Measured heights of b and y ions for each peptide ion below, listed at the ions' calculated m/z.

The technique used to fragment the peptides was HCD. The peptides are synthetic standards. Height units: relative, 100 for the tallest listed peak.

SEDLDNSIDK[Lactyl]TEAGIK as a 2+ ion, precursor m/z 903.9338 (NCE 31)
147.113(31) = y1
217.082(42) = b2
260.197(4) = y2
317.218(26) = y3
332.109(100) = b3
388.255(31) = y4
445.193(8) = b4
517.298(15) = y5
523.790(1) = y9++
560.220(14) = b5
595.265(4) = b10++
618.346(32) = y6
624.328(4) = y11++
761.295(4) = b7
795.896(1) = y14++
818.462(18) = y7
933.489(56) = y8
1046.573(29) = y9
1133.605(27) = y10
1247.648(17) = y11
1362.675(28) = y12
1475.759(2) = y13
1547.671(1) = b14

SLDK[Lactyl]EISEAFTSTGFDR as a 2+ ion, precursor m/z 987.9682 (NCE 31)
175.119(46) = y1
201.123(37) = b2
290.146(3) = y2
316.150(84) = b3
437.214(4) = y3
494.236(18) = y4
501.238(3) = y9++
516.266(28) = b4
565.759(6) = y10++
595.283(26) = y5
645.309(25) = b5
682.315(22) = y6
758.393(5) = b6
783.363(58) = y7
930.432(39) = y8
974.468(3) = b8
1001.469(78) = y9
1130.511(56) = y10
1217.543(100) = y11
1330.627(54) = y12
1459.670(29) = y13
1481.701(2) = b13

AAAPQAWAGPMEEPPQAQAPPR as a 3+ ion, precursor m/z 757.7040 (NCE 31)
143.081(12) = b2
175.119(24) = y1
214.119(6) = b3
272.172(5) = y2
369.224(34) = y3
384.212(6) = y7++
432.738(14) = y8++
439.230(4) = b5
440.262(6) = y4
481.264(100) = y9++
510.267(12) = b6
568.320(6) = y5
639.357(10) = y6
696.346(9) = b7
724.354(4) = y13++
767.383(14) = b8
824.405(11) = b9
864.469(26) = y8
921.458(1) = b10
961.521(42) = y9
1052.498(2) = b11
1090.564(4) = y10
1181.541(3) = b12
1219.607(5) = y11
1310.583(1) = b13
1350.647(1) = y12